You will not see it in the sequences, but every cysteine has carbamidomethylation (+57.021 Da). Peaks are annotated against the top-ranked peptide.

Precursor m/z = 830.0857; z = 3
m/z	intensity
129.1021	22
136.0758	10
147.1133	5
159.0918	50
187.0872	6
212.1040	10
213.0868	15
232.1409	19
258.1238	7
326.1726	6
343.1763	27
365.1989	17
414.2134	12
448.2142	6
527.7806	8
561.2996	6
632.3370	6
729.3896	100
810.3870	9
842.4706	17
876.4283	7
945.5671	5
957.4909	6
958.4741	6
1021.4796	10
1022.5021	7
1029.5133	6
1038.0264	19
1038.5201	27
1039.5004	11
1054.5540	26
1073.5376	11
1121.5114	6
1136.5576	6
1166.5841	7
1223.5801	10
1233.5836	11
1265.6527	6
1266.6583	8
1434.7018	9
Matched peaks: 232.1409 = y2 +GR, 448.2142 = y4 +TD, 561.2996 = y5 +L, 632.3370 = y6 +A, 729.3896 = y7 +P, 365.1989 = y7(2+), 842.4706 = y8 +I, 957.4909 = y9 +D, 1054.5540 = y10 +P, 527.7806 = y10(2+), 1265.6527 = y12 +PN, 1038.0264 = y19(2+), 1073.5376 = y20(2+) +A, 1166.5841 = y21(2+) +W, 343.1763 = b3 +GVW, 414.2134 = b4 +A, 1136.5576 = b10, 1434.7018 = b13 +SPN, 1029.5133 = y19-NH3(2+), 129.1021 = a2, 212.1040 = int. PN, 213.0868 = int. PD, 258.1238 = int. WA, 326.1726 = int. PDI, 159.0918 = W immonium, 1038.5201 = y19(2+) isotope, 1266.6583 = y12 isotope
Candidate peptides:
- GVWAPNLHFNSPNPDIPALTDGR	very strong
Calculated monoisotopic mass: 2487.2295 Da; Share of listed intensity explained: 81%; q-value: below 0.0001; Neutral mass: 2487.235 Da; Order not shown by the fragments: G1-V2, P5-N10, P12-N13, T20-D21, G22-R23

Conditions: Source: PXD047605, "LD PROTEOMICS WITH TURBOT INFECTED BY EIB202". The biological material was derived from Scophthalmus maximus. Experimental condition: material: liver lipid droplets; time: 48 hours post-injection; treatment: PBS injection (control). The enzyme used for digestion was trypsin. MS instrument: Q Exactive HF | fragmentation: HCD.